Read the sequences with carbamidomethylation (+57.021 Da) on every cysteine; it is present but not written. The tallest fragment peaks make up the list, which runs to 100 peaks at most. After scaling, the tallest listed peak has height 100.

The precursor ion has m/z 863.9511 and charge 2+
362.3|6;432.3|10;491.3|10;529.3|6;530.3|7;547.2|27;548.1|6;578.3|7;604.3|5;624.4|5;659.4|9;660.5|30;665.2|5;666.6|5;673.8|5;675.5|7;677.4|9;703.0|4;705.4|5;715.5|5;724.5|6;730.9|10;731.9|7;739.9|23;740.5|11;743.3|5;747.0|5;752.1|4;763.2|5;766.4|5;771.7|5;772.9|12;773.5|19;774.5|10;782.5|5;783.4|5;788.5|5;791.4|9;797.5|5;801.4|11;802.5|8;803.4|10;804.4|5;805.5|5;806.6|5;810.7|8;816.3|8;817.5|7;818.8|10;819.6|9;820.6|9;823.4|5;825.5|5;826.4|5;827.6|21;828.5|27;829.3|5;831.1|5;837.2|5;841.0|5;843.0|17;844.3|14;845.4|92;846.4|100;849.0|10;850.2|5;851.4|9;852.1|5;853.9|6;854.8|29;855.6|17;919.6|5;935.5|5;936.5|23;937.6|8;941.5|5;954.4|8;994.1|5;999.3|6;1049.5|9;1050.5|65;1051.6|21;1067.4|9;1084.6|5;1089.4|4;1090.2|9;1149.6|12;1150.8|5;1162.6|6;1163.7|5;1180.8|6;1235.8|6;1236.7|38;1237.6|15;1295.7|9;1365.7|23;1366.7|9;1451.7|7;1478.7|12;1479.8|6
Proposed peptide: TFLESVNYIIDGVEK
How sure: near certain, 99%
Theoretical neutral mass: 1725.8825 Da
Error: +3.0 ppm
Intensity explained: 43%
Bond coverage: 11 of 14
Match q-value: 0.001
Observed mass: 1725.888 Da
Matched peaks: 362.3 (b3); 432.3 (y4); 491.3 (b4); 529.3 (y5-H2O); 530.3 (y5-NH3); 547.2 (y5); 548.1 (y5 isotope); 578.3 (b5); 659.4 (b6-H2O); 660.5 (y6); 677.4 (b6); 739.9 (y13 2+); 773.5 (y7); 774.5 (y7 isotope); 791.4 (b7); 854.8 (p-H2O 2+); 919.6 (y8-NH3); 936.5 (y8 or b8-H2O); 954.4 (b8); 1049.5 (b9-H2O); 1050.5 (y9); 1051.6 (y9 isotope); 1067.4 (b9); 1149.6 (y10); 1162.6 (b10-H2O); 1180.8 (b10); 1236.7 (y11); 1237.6 (y11 isotope); 1295.7 (b11); 1365.7 (y12); 1366.7 (y12 isotope); 1451.7 (b13); 1478.7 (y13); 1479.8 (y13 isotope)

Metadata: Organism: Borreliella burgdorferi. Gradient profiling of Borrelia burgdorferi lysate on a glycerol gradient to find RNA-binding proteins that co-sediment with small RNAs and nascent mRNAs. Proteins in each gradient fraction of one lysate were identified by label-free LC-MS/MS; candidate proteins were then tested for RNA chaperone activity in vitro. Conditions of this sample: run type: fraction series; strain: B31-5A4; material: cell lysate; medium: BSK-II medium; extract: glycerol gradient 10-40% fraction; fraction: fraction 5. Protease: trypsin. Instrument: LTQ Orbitrap Velos; fragmentation: CID. Fragments were measured at unit resolution, so match them within 0.5 m/z.